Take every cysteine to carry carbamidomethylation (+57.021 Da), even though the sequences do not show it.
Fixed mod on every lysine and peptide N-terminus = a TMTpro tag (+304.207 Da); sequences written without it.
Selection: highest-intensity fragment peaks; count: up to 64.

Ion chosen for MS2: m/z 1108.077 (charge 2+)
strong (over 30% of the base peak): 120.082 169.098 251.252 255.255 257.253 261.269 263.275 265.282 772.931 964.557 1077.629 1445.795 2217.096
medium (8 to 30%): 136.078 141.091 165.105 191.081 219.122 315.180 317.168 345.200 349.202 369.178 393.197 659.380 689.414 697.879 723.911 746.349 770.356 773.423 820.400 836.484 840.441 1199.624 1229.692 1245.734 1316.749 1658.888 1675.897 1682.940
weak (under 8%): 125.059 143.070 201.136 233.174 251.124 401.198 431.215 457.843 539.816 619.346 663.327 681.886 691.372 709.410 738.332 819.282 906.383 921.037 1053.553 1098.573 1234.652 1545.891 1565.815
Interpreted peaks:
Imm-F 120.08
b_7 1077.63
b_11 1445.80
b_6 964.56
b_10 1316.75
b_4 689.41
int PAAE 369.18
y_6 770.36
b_9 1245.73
b_5 836.48
b_13 1675.90
b_13-NH3 1658.89
Sequences that fit: {"IAEAFQLPAAEVMFCTL": "high"}
Precursor neutral mass: 2214.139 Da

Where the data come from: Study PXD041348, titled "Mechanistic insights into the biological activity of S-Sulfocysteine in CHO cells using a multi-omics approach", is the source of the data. The sample under study is from Cricetulus griseus. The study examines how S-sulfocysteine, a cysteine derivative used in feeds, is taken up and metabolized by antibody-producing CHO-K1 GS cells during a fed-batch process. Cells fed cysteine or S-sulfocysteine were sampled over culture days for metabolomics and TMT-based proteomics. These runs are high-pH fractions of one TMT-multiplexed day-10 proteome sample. Digestion of the proteins employed trypsin. Recorded on timsTOF Pro.